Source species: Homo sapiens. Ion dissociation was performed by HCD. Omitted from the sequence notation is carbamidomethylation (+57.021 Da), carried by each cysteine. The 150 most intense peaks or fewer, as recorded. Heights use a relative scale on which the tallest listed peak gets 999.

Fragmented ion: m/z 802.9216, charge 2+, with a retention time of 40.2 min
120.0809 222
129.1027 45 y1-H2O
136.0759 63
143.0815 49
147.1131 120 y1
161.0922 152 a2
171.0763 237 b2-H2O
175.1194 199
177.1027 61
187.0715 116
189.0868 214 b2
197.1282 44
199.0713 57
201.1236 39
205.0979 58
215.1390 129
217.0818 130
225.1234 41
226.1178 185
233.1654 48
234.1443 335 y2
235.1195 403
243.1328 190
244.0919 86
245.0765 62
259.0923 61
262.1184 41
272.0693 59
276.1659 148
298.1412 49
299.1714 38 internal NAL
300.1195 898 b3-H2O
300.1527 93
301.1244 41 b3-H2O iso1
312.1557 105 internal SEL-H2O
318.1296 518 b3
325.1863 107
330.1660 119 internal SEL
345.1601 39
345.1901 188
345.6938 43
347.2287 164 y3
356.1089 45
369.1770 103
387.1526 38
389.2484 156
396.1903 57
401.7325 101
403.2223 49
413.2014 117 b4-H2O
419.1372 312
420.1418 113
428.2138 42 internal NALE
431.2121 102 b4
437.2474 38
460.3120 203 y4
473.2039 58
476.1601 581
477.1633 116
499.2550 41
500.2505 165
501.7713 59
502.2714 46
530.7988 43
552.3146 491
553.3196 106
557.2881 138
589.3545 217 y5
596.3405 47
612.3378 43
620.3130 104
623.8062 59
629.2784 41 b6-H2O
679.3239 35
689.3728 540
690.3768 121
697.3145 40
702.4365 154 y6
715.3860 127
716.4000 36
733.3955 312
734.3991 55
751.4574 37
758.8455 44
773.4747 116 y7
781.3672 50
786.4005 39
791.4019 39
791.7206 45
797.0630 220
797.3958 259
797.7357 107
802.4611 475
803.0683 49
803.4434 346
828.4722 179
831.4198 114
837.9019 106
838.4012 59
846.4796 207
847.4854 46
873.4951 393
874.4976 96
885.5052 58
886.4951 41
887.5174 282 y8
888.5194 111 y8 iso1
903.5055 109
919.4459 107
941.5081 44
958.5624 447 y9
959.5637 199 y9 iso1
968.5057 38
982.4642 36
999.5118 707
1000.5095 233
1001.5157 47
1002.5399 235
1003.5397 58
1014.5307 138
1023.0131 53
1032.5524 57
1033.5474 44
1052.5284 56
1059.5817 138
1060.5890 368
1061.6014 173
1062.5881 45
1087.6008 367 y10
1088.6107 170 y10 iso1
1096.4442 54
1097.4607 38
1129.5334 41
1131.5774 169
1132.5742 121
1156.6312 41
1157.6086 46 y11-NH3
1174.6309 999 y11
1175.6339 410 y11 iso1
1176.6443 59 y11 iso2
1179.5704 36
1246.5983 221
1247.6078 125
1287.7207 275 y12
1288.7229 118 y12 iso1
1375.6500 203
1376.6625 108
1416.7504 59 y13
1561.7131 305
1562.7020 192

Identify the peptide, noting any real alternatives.
TSELSEANALELLSK (prob. 0.99)

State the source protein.
Telomere-associated protein RIF1 (RIF1, Q5UIP0), residues 89 to 103.